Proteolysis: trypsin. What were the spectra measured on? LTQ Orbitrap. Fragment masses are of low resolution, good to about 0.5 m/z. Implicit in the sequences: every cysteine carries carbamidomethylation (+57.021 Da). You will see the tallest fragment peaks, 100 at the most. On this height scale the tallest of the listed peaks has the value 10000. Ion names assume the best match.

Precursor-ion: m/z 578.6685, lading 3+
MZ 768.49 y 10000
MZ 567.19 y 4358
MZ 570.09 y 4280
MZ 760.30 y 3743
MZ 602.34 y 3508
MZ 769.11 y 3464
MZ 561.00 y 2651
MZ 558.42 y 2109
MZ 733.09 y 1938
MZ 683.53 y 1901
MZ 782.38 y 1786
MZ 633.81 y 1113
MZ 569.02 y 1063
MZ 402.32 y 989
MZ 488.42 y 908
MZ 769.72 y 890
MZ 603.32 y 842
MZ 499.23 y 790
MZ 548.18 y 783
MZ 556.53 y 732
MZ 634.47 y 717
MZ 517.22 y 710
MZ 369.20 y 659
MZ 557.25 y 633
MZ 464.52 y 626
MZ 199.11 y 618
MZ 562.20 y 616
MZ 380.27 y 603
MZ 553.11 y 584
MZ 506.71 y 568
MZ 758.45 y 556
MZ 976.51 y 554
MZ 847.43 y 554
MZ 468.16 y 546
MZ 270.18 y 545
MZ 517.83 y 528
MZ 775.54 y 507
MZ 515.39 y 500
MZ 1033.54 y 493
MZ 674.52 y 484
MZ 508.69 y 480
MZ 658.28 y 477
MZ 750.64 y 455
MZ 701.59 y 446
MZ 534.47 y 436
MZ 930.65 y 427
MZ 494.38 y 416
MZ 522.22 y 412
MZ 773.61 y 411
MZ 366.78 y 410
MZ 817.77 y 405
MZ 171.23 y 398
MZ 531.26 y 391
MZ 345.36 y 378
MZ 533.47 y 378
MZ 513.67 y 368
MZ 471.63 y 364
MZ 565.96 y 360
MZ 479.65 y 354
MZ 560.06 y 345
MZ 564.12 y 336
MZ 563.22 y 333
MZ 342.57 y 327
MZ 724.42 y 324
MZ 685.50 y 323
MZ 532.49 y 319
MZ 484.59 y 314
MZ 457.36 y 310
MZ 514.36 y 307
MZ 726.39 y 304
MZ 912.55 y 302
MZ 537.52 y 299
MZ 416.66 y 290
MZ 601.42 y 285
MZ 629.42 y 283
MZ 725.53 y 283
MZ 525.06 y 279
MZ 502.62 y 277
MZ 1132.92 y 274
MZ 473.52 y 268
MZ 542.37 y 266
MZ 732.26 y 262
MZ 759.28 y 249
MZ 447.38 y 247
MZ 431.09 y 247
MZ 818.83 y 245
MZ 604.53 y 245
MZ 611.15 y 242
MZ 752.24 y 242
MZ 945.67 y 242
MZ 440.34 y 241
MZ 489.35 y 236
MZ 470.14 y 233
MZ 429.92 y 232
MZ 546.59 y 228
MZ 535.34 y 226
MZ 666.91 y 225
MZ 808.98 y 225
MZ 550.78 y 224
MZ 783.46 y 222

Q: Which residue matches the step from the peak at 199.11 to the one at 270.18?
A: That is a gap of 71.07, so it matches alanine (A) (residue mass 71.04).

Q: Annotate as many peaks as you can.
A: 402.32 = y4 | 515.39 = y5 +I | 602.34 = y6 +S | 758.45 = y8 +GV | 633.81 = y13 2+ | 683.53 = y14 2+ +V | 733.09 = y15 2+ +V | 768.49 = y16 2+ +A | 199.11 = b2 +VV | 270.18 = b3 +A | 369.20 = b4 +V | 775.54 = b8 | 976.51 = b10 +NS | 1033.54 = b11 +G | 567.19 = b12 2+ +V | 603.32 = y6 13C | 759.28 = y8 13C

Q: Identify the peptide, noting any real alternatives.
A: {"VVAVVGHLNSGVSIPASK": "99%"}

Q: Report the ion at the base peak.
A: m/z: 768.49 | Ion: y16 2+ | Description: the last 16 residues (AVVGHLNSGVSIPASK), charge 2+

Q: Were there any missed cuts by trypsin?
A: Count: 0.

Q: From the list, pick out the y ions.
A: y4, y5, y6, y8, y13, y14, y15 and y16.